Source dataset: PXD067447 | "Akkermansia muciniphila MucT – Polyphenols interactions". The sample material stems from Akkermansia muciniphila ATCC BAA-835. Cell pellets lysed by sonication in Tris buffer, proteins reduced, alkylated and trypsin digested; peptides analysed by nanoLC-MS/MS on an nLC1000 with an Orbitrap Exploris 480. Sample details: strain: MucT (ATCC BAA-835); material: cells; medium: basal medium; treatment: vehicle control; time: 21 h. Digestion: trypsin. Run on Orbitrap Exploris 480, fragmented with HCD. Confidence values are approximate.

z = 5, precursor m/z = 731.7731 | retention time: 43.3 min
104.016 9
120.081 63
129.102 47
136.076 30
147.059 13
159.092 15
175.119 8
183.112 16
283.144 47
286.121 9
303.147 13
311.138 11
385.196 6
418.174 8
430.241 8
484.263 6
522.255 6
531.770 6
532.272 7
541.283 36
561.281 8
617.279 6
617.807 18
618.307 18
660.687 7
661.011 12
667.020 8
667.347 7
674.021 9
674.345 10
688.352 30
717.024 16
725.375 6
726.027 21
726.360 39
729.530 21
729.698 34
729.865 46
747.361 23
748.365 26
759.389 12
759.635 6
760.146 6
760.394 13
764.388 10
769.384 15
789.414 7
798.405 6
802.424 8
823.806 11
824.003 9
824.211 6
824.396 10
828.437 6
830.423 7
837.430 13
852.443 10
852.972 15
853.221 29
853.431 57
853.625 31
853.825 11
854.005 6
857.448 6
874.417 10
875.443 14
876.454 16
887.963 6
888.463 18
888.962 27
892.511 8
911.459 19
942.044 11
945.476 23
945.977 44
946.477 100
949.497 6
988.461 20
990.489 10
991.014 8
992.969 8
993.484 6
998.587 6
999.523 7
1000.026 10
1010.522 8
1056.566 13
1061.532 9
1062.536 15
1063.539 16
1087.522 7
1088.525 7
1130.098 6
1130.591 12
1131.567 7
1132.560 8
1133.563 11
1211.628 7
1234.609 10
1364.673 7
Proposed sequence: FYPGEKKNDPEFAKSLLGNATLFVNDAFGTAHR
Est. probability: 90%
Lower-ranked matches: none in contention
Precursor error: +0.7 ppm; Explained intensity: 28%; Bonds covered: 11 of 32; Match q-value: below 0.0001; Protein's organism: Akkermansia muciniphila; Neutral mass: 3653.829 Da
Fragment ions:
- imm(F), 120.081
- imm(Y), 136.076
- y1, 175.119
- a2, 283.144
- b2, 311.138
- y4, 484.263
- y5, 541.283
- y11++, 617.807
- y11++ iso1, 618.307
- y12++, 674.345
- y6, 688.352
- y7, 759.389
- y8, 874.417
- b8-H2O, 946.477
- y9, 988.461
- y10, 1087.522
- y10 iso1, 1088.525